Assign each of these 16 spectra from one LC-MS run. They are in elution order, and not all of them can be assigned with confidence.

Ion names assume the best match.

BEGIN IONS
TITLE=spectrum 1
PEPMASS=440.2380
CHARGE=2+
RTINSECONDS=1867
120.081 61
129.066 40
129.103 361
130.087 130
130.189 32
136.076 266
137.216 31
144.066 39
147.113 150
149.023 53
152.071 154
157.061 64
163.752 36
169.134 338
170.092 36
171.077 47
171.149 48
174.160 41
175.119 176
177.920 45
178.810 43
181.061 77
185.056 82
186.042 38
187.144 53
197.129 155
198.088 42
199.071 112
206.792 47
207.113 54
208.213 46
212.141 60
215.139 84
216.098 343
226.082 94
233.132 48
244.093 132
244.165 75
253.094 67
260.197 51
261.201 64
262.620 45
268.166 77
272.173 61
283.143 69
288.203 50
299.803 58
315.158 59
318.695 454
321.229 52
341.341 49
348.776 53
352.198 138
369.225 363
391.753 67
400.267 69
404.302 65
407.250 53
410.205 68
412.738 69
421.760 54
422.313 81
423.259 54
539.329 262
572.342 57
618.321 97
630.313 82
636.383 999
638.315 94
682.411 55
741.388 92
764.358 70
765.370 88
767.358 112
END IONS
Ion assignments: 636.383 [y6]; 318.695 [y6(2+)]; 369.225 [y3]; 216.098 [a2]; 539.329 [y5]; 175.119 [y1]; 352.198 [y3-NH3]; 244.093 [b2]; 226.082 [b2-H2O]; 268.166 [int PVA]; 272.173 [y2]
Best match: NEPVAPPR
Estimated probability: 0.75

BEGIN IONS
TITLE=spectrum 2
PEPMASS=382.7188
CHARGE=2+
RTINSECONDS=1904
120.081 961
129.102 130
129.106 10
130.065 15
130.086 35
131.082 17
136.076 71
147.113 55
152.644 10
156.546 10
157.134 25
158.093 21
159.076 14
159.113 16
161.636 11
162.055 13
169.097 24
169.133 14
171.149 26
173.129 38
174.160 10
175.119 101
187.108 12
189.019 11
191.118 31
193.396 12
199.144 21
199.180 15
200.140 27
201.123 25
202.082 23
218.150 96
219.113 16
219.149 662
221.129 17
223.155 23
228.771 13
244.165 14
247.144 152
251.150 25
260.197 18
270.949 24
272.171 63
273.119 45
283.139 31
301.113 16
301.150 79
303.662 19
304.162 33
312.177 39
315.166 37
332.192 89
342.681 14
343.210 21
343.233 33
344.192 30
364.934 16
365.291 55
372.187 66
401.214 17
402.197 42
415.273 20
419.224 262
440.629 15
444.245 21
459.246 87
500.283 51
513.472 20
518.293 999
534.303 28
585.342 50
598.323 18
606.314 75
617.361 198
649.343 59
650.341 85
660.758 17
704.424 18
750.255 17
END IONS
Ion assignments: 518.293 [y5]; 120.081 [immonium F]; 219.149 [a2]; 617.361 [y6]; 247.144 [b2]; 129.102 [y1-H2O]; 218.150 [y2]; 301.150 [b6-NH3(2+)]; 372.187 [int GDKA]; 147.113 [y1]; 500.283 [y5-H2O]; 315.166 [int DKA]; 130.086 [y1-NH3]; 304.162 [b3]; 200.140 [y2-H2O]; 201.123 [y2-NH3]; 444.245 [y4-NH3]
Best match: FVGDKAK
Estimated probability: 0.50

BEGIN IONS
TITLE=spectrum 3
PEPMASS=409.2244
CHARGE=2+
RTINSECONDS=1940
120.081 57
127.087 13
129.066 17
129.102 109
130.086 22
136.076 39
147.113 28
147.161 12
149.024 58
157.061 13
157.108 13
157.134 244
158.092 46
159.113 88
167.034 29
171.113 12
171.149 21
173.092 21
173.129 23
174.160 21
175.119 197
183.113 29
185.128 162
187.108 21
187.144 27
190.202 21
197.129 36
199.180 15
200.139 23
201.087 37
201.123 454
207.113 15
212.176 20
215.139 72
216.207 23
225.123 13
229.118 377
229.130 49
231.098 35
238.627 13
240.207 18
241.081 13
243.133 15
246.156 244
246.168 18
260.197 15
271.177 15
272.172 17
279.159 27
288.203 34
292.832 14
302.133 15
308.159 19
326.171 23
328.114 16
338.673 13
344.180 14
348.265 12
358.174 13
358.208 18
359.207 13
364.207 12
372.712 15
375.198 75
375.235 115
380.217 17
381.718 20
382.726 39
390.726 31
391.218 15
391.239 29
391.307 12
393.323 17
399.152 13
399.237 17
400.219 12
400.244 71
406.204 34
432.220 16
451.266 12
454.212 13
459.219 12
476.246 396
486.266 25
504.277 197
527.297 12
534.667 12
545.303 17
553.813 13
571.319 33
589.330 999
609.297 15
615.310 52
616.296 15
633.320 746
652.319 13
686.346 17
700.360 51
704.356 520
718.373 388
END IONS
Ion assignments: 589.330 [y5]; 201.123 [a2]; 476.246 [y4]; 718.373 [y6]; 229.118 [b2]; 246.156 [y2]; 175.119 [y1]; 375.198 [y3]; 215.139 [int IT]; 700.360 [y6-H2O]; 229.130 [y2-NH3]; 158.092 [y1-NH3]; 201.087 [int EA]; 197.129 [int IT-H2O]; 231.098 [int TE]; 571.319 [y5-H2O]; 187.144 [int IT-CO]; 326.171 [int EIT-H2O]; 173.092 [int EA-CO]; 243.133 [int EI]; 302.133 [int TEA]; 344.180 [int EIT]; 225.123 [int EI-H2O]; 157.108 [y1-H2O]; 358.174 [y3-NH3]; 238.627 [y4(2+)]; 400.219 [precursor-H2O(2+)]; 459.219 [y4-NH3]
Best match: VEITEAR
Estimated probability: 0.95

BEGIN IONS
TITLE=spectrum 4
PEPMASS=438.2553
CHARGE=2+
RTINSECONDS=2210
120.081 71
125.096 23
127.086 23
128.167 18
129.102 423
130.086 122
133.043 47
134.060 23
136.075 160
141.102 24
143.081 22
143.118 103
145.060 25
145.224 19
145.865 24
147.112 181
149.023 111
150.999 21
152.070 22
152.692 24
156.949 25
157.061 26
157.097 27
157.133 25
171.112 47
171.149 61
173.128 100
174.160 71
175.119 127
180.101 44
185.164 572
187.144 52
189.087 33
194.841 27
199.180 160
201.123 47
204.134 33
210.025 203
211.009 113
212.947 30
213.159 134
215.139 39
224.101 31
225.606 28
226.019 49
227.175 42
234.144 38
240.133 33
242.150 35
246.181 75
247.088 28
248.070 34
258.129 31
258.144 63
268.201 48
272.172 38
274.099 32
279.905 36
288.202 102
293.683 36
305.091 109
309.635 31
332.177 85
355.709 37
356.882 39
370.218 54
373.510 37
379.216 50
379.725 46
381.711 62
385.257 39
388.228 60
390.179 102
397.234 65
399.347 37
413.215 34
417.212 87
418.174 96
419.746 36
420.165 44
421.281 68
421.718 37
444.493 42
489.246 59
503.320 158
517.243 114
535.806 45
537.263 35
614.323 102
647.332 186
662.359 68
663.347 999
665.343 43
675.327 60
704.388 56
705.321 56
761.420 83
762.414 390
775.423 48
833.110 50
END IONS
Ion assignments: 663.347 [y6]; 185.164 [a2]; 129.102 [y1-H2O]; 762.414 [y7]; 147.112 [y1]; 503.320 [y5]; 213.159 [b2]; 130.086 [y1-NH3]; 517.243 [b5]; 305.091 [int C[+57.0215]SG]; 418.174 [int C[+57.0215]SGL]; 332.177 [y6(2+)]; 246.181 [y2]; 258.144 [int SGL]; 381.711 [y7(2+)]; 489.246 [a5]; 133.043 [immonium C(cam)]; 240.133 [int SGL-H2O]
Best match: IVC[+57.0215]SGLVK
Estimated probability: 0.85

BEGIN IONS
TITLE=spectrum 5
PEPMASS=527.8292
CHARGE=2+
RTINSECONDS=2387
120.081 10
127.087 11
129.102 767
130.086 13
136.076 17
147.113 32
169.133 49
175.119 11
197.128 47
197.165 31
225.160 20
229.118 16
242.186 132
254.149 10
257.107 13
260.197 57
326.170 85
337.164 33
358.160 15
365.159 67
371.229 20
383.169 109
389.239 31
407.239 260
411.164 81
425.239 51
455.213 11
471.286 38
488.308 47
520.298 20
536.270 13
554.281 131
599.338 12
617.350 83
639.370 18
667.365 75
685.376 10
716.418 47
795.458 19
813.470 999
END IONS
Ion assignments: 813.470 [y7]; 129.102 [y1-H2O]; 407.239 [y7(2+)]; 242.186 [b2]; 554.281 [int PVEVE]; 326.170 [int PVE]; 617.350 [y5]; 667.365 [int PVEVEL]; 260.197 [y2]; 425.239 [int PVEV]; 169.133 [int PV-CO]; 488.308 [y4]; 197.128 [int PV]; 716.418 [y6]; 471.286 [y8(2+)]; 147.113 [y1]; 389.239 [y3]; 371.229 [y3-H2O]; 225.160 [b2-NH3]; 795.458 [b7]; 229.118 [int VE]; 358.160 [int EVE]; 130.086 [y1-NH3]; 599.338 [y5-H2O]
Best match: LKPVEVELK
Estimated probability: 0.99

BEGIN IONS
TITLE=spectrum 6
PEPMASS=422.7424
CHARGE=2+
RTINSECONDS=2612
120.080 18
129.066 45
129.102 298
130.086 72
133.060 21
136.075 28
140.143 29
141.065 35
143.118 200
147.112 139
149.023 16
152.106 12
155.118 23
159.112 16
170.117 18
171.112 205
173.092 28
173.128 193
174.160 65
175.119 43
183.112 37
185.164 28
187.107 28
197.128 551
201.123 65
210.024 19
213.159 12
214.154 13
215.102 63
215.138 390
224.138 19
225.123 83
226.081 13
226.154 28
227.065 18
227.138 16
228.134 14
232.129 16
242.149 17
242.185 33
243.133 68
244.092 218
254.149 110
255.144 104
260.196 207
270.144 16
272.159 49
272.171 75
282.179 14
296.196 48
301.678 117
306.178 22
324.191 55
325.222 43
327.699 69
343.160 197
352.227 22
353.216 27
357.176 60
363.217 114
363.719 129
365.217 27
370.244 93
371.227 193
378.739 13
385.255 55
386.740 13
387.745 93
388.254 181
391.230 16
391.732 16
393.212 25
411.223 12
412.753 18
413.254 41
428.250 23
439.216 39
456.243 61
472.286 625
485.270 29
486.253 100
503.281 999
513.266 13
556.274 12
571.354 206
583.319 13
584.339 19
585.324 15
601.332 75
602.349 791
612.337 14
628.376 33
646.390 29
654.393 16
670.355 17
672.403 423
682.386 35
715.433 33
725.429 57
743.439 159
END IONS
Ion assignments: 503.281 [y4]; 602.349 [y5]; 215.138 [a2]; 129.102 [y1-H2O]; 260.196 [y2]; 343.160 [int VDQ]; 371.227 [y3-NH3]; 388.254 [y3]; 147.112 [y1]; 301.678 [y5(2+)]; 486.253 [y4-NH3]; 370.244 [y3-H2O]; 225.123 [b2-H2O]; 130.086 [y1-NH3]; 243.133 [b2]; 456.243 [int LVDQ]; 357.176 [int DQL]; 324.191 [b3-H2O]; 439.216 [b4-H2O]; 242.185 [y2-H2O]; 715.433 [y6]; 485.270 [y4-H2O]; 584.339 [y5-H2O]; 585.324 [y5-NH3]
Best match: ELVDQLK
Estimated probability: 0.98

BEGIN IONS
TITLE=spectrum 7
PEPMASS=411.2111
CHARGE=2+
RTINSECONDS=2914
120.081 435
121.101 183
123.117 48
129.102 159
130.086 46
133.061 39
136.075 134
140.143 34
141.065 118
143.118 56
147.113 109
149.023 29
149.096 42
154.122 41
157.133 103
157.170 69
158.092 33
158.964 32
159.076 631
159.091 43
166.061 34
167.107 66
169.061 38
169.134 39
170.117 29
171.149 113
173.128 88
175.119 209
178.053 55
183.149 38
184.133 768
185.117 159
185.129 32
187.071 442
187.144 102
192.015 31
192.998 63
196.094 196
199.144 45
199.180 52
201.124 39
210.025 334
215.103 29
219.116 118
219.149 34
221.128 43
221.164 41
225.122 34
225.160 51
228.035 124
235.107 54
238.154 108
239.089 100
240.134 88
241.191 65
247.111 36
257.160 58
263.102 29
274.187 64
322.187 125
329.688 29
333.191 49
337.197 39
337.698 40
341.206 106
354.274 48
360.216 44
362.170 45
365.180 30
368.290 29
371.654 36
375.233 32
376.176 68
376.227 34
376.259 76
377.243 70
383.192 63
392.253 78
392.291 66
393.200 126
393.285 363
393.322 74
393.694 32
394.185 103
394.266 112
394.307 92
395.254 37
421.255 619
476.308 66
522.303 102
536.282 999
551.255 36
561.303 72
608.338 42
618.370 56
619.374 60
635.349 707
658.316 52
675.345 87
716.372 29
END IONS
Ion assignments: 536.282 [y4]; 635.349 [y5]; 159.076 [a2]; 421.255 [y3]; 187.071 [b2]; 120.081 [immonium F]; 175.119 [y1]; 274.187 [y2]; 257.160 [y2-NH3]; 362.170 [int VDF]; 169.061 [b2-H2O]; 158.092 [y1-NH3]
Best match: DAVDFVR
Estimated probability: 0.85

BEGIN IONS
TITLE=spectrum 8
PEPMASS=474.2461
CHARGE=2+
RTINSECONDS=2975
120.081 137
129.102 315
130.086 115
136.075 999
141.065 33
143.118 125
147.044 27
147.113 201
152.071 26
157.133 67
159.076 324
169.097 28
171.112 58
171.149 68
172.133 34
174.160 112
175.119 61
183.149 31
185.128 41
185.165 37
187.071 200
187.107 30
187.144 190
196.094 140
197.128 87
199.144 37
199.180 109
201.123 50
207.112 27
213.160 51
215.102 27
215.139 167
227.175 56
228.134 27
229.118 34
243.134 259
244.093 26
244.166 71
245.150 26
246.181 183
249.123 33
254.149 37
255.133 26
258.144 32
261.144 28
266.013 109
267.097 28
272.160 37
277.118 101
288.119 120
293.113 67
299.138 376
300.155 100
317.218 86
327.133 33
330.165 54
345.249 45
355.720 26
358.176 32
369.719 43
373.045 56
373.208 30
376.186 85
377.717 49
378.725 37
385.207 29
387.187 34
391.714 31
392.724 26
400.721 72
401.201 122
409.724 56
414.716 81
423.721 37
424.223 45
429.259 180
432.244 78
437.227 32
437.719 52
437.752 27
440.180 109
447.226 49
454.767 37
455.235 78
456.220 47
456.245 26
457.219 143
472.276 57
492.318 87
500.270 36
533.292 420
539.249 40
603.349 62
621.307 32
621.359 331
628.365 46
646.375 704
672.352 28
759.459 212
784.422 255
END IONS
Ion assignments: 136.075 [immonium Y]; 299.138 [a2]; 621.359 [y5]; 129.102 [y1-H2O]; 784.422 [y6]; 147.113 [y1]; 246.181 [y2]; 120.081 [immonium F]; 130.086 [y1-NH3]; 440.180 [int YEF]; 492.318 [y4]; 376.186 [int EFV]; 603.349 [y5-H2O]; 345.249 [y3]; 539.249 [int YEFV]; 327.133 [b2]; 358.176 [int EFV-H2O]
Best match: YYEFVVK
Estimated probability: 0.95

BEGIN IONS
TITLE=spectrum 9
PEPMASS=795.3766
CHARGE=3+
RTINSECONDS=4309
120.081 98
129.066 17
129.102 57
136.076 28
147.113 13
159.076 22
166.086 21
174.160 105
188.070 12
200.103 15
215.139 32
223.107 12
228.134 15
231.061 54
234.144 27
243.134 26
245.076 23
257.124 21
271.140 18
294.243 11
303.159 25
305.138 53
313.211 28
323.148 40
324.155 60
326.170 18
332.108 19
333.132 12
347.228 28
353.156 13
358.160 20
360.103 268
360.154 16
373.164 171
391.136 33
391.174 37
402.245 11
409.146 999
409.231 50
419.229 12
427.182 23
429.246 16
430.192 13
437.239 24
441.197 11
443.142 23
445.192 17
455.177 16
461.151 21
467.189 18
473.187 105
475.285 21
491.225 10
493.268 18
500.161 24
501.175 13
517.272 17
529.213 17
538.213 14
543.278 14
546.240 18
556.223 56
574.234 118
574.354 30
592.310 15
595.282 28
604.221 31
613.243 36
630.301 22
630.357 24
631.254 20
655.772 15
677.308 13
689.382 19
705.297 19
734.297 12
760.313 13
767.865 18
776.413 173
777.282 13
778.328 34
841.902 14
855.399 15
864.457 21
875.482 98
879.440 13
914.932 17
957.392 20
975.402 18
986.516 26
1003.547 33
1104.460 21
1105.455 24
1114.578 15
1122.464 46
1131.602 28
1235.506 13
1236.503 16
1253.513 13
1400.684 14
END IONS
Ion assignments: 360.103 [int DED]; 776.413 [y7]; 120.081 [immonium F]; 875.482 [y8]; 129.102 [a2]; 1122.464 [b10]; 1003.547 [y9]; 604.221 [int PFDED]; 574.354 [y5]; 1131.602 [y11]; 347.228 [y3]; 234.144 [y2]; 986.516 [y9-NH3]; 1105.455 [b10-NH3]; 1104.460 [b10-H2O]; 461.151 [int DEDT]; 257.124 [int GAQ]; 475.285 [y4]; 957.392 [b9-H2O]; 689.382 [y6]; 271.140 [b3]; 975.402 [b9]; 493.268 [y9-H2O(2+)]; 1236.503 [b11-H2O M+1]; 360.154 [int PFD]; 1114.578 [y11-NH3]; 430.192 [int QVSD]; 147.113 [y1]; 1235.506 [b11-H2O]; 1253.513 [b11]
Best match: VGNPFDEDTFMGAQVSDVQLSK
Estimated probability: 0.99

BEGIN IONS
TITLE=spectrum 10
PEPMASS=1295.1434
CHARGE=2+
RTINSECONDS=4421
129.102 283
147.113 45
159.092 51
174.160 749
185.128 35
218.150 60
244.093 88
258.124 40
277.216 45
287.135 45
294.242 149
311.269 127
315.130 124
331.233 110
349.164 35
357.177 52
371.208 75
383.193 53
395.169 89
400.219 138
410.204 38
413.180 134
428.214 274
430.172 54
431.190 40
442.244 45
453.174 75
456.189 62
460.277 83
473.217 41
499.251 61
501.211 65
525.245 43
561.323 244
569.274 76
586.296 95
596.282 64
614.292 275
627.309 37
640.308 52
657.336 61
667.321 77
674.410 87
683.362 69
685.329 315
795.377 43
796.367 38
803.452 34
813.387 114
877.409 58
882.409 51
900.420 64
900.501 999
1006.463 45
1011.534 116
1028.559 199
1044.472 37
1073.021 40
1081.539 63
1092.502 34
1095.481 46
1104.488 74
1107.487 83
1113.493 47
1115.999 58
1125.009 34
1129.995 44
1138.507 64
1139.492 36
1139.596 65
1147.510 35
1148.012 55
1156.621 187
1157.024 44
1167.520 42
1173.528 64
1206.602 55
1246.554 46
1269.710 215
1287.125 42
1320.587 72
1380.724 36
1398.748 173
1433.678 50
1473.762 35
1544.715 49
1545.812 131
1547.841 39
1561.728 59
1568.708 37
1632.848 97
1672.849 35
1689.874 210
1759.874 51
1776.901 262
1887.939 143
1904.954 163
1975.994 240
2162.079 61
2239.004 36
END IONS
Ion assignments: 900.501 [y8]; 685.329 [b7]; 129.102 [y1-H2O]; 614.292 [b6]; 428.214 [b5]; 1776.901 [y16]; 561.323 [y5]; 1975.994 [y18]; 1269.710 [y11]; 1689.874 [y15]; 1028.559 [y9]; 1156.621 [y10]; 1398.748 [y12]; 1904.954 [y17]; 1887.939 [y17-NH3]; 400.219 [a5]; 1545.812 [y13]; 315.130 [b4]; 1011.534 [y9-NH3]; 813.387 [b8]; 331.233 [y3]; 1632.848 [y14]; 586.296 [a6]; 244.093 [b3]; 674.410 [y6]; 460.277 [y4]; 667.321 [b7-H2O]; 371.208 [int ALW]; 1320.587 [b13]; 683.362 [int PEITEI]; 1139.596 [y10-NH3]; 900.420 [b9]; 1173.528 [b12-H2O]; 596.282 [b6-H2O]; 1081.539 [y19(2+)]; 2162.079 [y19]; 657.336 [a7]; 499.251 [int ELQQ]; 218.150 [y2]; 1561.728 [b15]; 357.177 [int GDAL]; 882.409 [b9-H2O]; 159.092 [immonium W]; 1759.874 [y16-NH3]; 1433.678 [b14]; 147.113 [y1]; 442.244 [int ALWA]; 287.135 [a4]; 795.377 [b8-H2O]; 473.217 [int WAQS]; 258.124 [int WA]; 1073.021 [y19-NH3(2+)]; 410.204 [b5-H2O]; 796.367 [b8-NH3]; 1044.472 [b11]; 1380.724 [y12-H2O]; 1672.849 [y15-NH3]; 185.128 [int AL]; 803.452 [y7]
Best match: AGDALWAQSGSFELQQPEITEIAK
Estimated probability: 0.99

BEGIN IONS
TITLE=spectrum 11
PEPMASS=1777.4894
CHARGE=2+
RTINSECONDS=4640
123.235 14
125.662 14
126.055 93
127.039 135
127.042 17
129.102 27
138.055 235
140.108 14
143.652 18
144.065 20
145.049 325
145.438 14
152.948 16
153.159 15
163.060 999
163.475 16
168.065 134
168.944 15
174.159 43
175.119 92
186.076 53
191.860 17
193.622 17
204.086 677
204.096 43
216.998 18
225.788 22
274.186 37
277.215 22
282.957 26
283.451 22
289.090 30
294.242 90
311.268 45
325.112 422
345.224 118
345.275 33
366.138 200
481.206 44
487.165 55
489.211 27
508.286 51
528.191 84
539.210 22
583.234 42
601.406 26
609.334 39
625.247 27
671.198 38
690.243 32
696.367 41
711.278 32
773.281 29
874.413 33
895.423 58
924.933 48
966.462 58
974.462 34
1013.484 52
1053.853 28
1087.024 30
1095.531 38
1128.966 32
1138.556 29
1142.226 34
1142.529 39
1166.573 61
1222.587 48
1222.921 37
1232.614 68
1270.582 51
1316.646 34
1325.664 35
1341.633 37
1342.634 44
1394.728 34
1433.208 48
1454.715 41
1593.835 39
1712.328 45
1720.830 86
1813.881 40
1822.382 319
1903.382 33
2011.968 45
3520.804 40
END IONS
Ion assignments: none made
Best match: unassigned

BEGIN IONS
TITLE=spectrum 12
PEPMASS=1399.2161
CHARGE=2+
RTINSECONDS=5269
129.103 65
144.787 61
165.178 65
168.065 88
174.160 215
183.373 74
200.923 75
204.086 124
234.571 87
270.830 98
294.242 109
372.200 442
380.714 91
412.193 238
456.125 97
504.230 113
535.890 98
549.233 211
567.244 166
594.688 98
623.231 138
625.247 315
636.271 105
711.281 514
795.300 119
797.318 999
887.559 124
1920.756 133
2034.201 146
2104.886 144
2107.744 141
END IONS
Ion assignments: none made
Best match: none found

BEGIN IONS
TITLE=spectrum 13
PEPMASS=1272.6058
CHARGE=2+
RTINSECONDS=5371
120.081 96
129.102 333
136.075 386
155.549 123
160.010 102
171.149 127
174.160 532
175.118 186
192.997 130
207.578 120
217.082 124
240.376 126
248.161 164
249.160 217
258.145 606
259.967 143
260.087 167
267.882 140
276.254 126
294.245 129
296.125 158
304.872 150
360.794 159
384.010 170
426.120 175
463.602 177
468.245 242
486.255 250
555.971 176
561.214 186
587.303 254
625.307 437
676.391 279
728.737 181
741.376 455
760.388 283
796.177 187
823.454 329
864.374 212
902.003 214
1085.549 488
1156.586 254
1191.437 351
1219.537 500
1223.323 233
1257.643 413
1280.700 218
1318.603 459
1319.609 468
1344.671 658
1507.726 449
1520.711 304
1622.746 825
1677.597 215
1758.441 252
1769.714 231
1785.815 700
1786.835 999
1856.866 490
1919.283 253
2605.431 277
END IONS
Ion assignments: 1622.746 [y14]; 1785.815 [y15]; 1344.671 [y12]; 258.145 [b3]; 1856.866 [y16]; 1085.549 [y9]; 741.376 [b8-H2O]; 1507.726 [y13]; 1257.643 [y11]; 136.075 [immonium Y]; 129.102 [y1-H2O]; 823.454 [y7]; 676.391 [y6]; 1156.586 [y10]; 587.303 [b6]; 486.255 [b5]; 468.245 [b5-H2O]; 248.161 [y2]; 217.082 [int DT]; 120.081 [immonium F]
Best match: SGILDTTAYDYSTAFDFSLDITK
Estimated probability: 0.99

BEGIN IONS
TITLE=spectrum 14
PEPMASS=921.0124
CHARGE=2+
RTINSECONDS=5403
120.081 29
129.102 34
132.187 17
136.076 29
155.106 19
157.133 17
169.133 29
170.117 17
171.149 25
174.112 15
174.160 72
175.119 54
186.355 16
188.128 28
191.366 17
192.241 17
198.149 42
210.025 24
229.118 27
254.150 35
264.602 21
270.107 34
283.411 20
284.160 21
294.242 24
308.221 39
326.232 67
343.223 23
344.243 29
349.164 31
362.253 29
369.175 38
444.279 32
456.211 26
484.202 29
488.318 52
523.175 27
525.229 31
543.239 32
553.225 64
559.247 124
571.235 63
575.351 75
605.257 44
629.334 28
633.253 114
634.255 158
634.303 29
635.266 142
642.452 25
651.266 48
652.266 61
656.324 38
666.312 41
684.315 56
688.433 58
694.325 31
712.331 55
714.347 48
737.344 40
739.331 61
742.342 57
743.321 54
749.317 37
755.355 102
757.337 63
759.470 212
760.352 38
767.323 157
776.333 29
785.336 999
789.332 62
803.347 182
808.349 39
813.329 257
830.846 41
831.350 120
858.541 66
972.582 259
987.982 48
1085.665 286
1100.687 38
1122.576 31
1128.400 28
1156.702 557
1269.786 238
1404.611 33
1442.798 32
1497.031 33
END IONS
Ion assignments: none made
Best match: no reliable match

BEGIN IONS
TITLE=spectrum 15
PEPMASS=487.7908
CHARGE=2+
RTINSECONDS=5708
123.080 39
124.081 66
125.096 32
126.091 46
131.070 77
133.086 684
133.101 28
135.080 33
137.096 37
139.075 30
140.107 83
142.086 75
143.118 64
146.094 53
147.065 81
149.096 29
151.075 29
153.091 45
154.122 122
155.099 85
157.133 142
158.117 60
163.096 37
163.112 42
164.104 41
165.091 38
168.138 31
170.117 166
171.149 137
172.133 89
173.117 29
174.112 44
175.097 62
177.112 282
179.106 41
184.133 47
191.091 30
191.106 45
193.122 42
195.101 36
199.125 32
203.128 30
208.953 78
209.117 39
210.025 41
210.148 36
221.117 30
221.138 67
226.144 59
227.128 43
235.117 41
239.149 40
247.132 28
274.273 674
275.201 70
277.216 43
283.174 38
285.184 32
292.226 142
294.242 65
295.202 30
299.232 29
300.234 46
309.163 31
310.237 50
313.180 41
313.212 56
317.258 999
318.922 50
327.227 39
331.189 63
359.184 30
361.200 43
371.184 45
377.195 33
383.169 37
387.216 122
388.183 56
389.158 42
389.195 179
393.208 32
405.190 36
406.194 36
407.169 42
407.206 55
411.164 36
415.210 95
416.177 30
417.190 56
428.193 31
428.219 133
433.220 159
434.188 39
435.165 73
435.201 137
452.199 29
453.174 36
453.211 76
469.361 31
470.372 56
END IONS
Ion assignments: none made
Best match: none found

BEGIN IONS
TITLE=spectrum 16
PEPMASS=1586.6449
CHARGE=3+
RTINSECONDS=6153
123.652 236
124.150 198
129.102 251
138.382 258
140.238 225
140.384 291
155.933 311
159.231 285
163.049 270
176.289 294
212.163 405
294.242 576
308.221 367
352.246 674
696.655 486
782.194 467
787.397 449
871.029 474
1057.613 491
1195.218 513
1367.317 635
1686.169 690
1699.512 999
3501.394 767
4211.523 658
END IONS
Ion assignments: none made
Best match: unidentified

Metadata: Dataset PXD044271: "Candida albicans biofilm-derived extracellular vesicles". Organism of origin: Candida albicans. Sample conditions: strain: SC5314; material: biofilm-derived extracellular vesicles; medium: RPMI 1640 with HEPES; time: 48 h biofilm growth. Enzyme used for proteolysis: trypsin. Data acquired on Q Exactive HF.